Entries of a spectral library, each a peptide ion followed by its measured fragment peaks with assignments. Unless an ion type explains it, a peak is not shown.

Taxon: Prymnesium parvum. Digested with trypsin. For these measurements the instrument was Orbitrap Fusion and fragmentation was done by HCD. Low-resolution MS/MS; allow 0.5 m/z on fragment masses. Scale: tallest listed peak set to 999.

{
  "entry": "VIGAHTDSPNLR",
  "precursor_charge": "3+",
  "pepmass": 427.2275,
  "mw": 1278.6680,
  "ions": [[185.17,999,"a2"],[175.13,631,"y1"],[586.35,541,"y5"],[802.51,320,"y7"],[499.35,231,"y4"],[701.42,180,"y6"],[157.14,178,"y1-H2O"],[213.22,135,"b2"]]
}
Conf.: 0.99